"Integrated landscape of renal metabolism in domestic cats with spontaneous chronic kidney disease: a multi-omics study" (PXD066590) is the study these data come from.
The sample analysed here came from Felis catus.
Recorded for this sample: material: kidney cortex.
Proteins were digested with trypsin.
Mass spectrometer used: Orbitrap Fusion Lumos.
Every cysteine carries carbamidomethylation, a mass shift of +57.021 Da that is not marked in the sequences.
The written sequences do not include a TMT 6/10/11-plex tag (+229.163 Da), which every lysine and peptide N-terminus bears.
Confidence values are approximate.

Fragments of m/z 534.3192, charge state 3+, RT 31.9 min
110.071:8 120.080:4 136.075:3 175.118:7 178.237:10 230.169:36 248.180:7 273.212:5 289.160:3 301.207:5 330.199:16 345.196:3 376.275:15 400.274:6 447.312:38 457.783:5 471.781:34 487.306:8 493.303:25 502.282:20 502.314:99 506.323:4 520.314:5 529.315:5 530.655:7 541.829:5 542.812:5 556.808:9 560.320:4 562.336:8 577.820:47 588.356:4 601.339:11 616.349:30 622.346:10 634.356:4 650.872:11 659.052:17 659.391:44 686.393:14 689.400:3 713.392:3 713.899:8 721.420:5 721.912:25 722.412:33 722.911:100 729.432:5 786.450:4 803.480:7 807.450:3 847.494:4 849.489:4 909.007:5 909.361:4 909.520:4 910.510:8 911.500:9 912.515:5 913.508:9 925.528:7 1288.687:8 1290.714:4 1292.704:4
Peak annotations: 577.820: b9++; 659.391: y4; 447.312: y2; 230.169: whole tag; 471.781: b7++; 616.349: b4; 493.303: y7++; 330.199: y4++; 376.275: y1; 601.339: y9++; 650.872: y10++; 562.336: y3; 487.306: b3; 925.528: b7-NH3; 400.274: b2; 301.207: b1; 729.432: b5; 273.212: a1; 588.356: a4; 786.450: b6
Leading candidate: AVSELGRPDAK (0.99)
Mods: only the fixed ones
Molecular formula: C64[13C]8H123N17[15N]2O21
Precursor mass error: +0.5 ppm
Bonds covered: 10 of 10
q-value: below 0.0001
Order not fixed by the main ion series: none